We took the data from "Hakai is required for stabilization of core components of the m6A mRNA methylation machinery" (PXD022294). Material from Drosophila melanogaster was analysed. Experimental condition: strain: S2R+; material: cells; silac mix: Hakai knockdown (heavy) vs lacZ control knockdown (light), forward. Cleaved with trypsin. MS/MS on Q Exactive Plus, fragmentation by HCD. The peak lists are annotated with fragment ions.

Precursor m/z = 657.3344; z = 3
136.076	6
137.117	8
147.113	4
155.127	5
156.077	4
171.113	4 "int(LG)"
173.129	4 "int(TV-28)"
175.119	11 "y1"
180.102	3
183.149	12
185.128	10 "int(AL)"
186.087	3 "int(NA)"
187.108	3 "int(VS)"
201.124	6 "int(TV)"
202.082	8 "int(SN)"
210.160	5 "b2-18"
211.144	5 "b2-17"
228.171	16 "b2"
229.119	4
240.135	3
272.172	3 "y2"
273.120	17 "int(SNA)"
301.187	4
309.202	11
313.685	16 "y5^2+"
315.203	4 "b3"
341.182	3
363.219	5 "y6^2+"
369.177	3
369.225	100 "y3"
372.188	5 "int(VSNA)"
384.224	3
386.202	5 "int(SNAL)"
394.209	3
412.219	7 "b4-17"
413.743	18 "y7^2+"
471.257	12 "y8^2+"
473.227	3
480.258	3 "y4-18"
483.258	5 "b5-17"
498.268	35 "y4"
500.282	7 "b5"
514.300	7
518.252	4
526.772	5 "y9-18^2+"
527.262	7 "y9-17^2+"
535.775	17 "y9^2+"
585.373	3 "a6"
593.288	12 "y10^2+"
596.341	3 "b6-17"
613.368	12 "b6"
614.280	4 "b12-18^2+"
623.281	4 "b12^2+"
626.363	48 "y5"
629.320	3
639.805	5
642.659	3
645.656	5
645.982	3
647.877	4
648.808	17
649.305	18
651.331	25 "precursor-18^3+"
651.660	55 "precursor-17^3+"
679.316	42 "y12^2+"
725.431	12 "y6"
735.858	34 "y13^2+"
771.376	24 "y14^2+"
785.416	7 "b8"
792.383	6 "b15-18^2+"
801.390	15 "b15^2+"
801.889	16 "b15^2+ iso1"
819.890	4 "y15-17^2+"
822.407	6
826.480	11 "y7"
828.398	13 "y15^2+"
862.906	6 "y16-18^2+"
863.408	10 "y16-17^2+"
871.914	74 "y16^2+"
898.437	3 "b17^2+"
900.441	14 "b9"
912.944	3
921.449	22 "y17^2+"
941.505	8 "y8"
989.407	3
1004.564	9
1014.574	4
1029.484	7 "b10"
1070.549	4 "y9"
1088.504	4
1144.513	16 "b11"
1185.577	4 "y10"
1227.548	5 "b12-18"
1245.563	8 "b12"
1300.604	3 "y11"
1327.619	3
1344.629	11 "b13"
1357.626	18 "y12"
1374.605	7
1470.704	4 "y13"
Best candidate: KVSNALGDDEDTVKEPPR
Confidence: firm
PTMs: none
Calculated monoisotopic mass: 1968.9752 Da
Error: +3.1 ppm
Source protein: SD01637p (Paip1, Q7K581)
Neutral mass: 1968.981 Da
Stretches of unproven order: none